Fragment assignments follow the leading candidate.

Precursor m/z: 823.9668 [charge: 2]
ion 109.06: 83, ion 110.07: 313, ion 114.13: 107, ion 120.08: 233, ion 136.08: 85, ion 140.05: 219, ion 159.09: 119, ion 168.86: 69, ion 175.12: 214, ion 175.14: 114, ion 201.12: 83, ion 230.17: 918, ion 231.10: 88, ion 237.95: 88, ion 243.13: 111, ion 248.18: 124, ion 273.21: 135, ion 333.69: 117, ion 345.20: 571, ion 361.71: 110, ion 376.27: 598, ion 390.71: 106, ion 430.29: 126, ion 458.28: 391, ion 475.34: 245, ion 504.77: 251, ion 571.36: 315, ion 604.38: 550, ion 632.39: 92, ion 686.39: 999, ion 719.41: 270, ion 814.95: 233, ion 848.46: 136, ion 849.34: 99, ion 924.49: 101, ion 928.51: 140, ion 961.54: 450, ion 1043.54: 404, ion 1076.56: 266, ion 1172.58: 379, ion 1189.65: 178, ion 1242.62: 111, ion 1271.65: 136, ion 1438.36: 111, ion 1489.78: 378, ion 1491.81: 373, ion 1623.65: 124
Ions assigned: y1 +K[TMT6plex] = 376.27 | y2 +V = 475.34 | y3 +E = 604.38 | y4 +D = 719.41 | y5 +E = 848.46 | y6 +L = 961.54 | y7 +D = 1076.56 | y8 +L = 1189.65 | b1 +[TMT6plex]-D = 345.20 | b2 +L = 458.28 | b3 +L = 571.36 | b4 +D = 686.39 | b6 +LE = 928.51 | b7 +D = 1043.54 | b8 +E = 1172.58 | b9 +V = 1271.65 | a2 = 430.29 | parent-H2O(2+) = 814.95 | internal LE = 243.13 | tag ion = 230.17
Shortlist:
1. [TMT6plex]-DLLDLEDEVK[TMT6plex] (very high)
Chemical formula: C67[13C]8H125N13[15N]2O25; Error: +0.6 ppm; Backbone bonds with an ion: 9 of 9; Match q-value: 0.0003; Source protein: Micro-fibrillar-associated protein 1 C-terminal domain-containing protein (NEMVEDRAFT_v1g105818, A7S5X2); Location: 162-171

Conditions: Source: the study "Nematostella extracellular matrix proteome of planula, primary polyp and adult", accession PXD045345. The origin of the sample is Nematostella vectensis. Recorded for this sample: material: decellularized mesoglea (extracellular matrix). The peptides result from digestion with trypsin. The instrument was Q Exactive.